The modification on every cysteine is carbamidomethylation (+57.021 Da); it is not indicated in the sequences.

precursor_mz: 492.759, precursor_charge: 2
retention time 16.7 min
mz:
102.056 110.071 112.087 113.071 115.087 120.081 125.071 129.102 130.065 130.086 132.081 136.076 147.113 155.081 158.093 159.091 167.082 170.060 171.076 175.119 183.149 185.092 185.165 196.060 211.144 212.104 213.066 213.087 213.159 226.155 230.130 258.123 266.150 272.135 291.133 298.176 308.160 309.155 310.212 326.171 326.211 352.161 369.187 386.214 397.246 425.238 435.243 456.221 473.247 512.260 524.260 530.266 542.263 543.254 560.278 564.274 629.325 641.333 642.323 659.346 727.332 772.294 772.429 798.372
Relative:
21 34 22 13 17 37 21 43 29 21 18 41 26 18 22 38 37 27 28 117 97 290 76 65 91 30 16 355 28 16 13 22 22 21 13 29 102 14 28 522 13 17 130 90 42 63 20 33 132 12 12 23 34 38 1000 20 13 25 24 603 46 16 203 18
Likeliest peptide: DPLVSSPNR (confidence 0.99)
Theoretical neutral mass: 983.5036 Da; Explained intensity: 84%; Backbone bonds with an ion: 7 of 8; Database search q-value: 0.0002
Annotated peaks: {"560.278": "y5", "659.346": "y6", "326.171": "b3", "213.087": "b2", "185.092": "a2", "772.429": "y7", "473.247": "y4", "369.187": "y3-NH3", "175.119": "y1", "308.160": "b3-H2O", "183.149": "internal PL-CO", "211.144": "internal PL", "386.214": "y3", "185.165": "internal LV-CO", "425.238": "b4", "397.246": "a4", "543.254": "y5-NH3", "542.263": "y5-H2O", "456.221": "y4-NH3", "212.104": "internal PN", "298.176": "a3", "213.159": "internal LV", "310.212": "internal PLV", "641.333": "y6-H2O", "642.323": "y6-NH3", "158.093": "y1-NH3", "112.087": "imm. R-NH3", "272.135": "y2-NH3", "435.243": "y8++"}

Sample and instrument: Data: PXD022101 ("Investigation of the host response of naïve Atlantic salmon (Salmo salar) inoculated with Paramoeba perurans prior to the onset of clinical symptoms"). Species: Salmo salar. Sample details: material: blood serum. The protein sample was treated with trypsin for digestion. Acquired on Q Exactive with HCD.